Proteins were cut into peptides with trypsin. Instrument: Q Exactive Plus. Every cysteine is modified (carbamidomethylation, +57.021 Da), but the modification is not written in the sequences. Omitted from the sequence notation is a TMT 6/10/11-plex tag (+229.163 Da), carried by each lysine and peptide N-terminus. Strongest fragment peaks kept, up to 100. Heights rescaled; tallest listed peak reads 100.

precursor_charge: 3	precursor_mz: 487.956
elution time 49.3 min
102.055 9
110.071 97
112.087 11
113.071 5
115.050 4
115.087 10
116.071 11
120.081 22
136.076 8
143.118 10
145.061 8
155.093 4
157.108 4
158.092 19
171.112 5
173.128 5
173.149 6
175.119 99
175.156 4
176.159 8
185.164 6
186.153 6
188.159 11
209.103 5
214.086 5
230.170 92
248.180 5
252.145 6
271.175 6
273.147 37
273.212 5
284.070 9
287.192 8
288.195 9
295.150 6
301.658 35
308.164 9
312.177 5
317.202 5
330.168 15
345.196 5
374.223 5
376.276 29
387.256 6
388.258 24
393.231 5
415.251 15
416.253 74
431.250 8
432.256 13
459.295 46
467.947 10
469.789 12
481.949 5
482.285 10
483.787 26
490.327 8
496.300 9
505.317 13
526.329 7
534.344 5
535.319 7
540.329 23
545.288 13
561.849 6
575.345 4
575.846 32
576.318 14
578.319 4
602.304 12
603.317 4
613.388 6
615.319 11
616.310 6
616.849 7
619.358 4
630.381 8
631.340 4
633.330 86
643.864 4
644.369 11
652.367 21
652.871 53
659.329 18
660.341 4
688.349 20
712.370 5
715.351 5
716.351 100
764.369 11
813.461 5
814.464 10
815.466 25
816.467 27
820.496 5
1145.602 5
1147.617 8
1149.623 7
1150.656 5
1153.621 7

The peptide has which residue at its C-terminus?
Arginine (R).

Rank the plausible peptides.
YKSEIAHR
Conf.: 98%

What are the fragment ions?
E immonium 102.055 | H immonium 110.071 | R-NH3 immonium 112.087 | Y immonium 136.076 | y1-H2O+ 157.108 | y1-NH3+ 158.092 | y1+ 175.119 | cleaved tag 230.170 | y2-NH3+ 295.150 | y2+ 312.177 | int SEI 330.168 | b1+ 393.231 | parent-H2O+++ 481.949 | parent-NH3+++ 482.285 | b4++ 483.787 | y4+ 496.300 | y7++ 535.319 | b5++ 540.329 | b6++ 575.846 | b7++ 644.369 | y6+ 712.370 | b3-NH3+ 820.496

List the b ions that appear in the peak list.
b1, b4, b5, b6 and b7.

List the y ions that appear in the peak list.
y1, y2, y4, y6 and y7.

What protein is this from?
Albumin (ALB, P49822), residues 27 to 34 (other genes whose proteins hold it: 1).

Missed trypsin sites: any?
1, after K2.